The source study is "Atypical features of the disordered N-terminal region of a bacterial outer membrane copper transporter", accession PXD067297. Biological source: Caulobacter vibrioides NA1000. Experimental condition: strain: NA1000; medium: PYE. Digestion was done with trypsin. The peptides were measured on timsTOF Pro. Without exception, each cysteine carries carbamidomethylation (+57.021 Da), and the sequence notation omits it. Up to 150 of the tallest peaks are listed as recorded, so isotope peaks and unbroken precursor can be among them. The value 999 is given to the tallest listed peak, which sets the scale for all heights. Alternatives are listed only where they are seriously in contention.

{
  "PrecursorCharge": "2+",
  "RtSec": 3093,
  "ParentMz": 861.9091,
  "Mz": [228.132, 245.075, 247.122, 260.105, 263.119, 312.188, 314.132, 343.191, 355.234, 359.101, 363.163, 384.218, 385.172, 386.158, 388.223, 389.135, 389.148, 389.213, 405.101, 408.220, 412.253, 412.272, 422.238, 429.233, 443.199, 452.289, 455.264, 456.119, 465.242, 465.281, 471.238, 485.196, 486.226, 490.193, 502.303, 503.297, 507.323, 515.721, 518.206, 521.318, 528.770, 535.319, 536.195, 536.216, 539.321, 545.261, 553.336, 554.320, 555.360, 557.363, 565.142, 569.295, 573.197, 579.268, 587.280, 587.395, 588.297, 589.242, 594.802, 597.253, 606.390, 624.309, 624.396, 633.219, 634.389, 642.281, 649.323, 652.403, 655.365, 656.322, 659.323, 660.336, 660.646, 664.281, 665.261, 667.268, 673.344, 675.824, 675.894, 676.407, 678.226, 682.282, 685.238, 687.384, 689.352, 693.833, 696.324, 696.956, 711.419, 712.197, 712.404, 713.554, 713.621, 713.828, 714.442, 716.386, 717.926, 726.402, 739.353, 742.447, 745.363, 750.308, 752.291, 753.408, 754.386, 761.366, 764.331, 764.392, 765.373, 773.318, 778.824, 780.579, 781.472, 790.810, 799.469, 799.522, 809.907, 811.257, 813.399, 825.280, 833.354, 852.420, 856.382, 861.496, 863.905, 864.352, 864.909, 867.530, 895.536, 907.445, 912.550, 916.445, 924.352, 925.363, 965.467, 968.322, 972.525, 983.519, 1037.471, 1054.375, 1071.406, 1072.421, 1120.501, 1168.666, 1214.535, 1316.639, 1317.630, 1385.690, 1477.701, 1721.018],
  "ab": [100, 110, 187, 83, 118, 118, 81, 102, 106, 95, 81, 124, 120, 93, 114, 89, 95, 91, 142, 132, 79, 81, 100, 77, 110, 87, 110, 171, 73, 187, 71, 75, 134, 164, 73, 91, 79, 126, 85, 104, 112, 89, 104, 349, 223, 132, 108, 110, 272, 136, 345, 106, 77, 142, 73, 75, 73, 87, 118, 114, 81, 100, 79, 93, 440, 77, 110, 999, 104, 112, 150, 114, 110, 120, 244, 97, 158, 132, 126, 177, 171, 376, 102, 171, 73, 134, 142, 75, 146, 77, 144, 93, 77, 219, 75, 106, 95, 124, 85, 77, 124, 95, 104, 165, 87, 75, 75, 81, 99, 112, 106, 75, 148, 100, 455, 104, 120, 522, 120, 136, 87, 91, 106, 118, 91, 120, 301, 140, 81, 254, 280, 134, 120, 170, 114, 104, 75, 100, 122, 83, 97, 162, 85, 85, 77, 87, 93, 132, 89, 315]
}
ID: LIAGPTVFICDECVE (very likely)
Mods: only the fixed ones
Monoisotopic mass: 1721.8004 Da
Error: +1.9 ppm
Share of listed intensity explained: 21%
Backbone bonds with an ion: 8 of 14
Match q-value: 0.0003
Protein match: ATP-dependent Clp protease ATP-binding subunit ClpX (clpX, B8GX14)
Residues: 28-42
Species: Caulobacter vibrioides
Matched peaks: 355.23: b4 | 389.15: y3-H2O | 452.29: b5 | 535.32: b6-H2O | 536.20: y4 | 536.22: internal-FICD | 553.34: b6 | 633.22: y5-H2O | 634.39: b7-H2O | 652.40: b7 | 781.47: b8-H2O | 799.47: b8 | 811.26: y6 | 912.55: b9 | 924.35: y7 | 1071.41: y8 | 1316.64: b12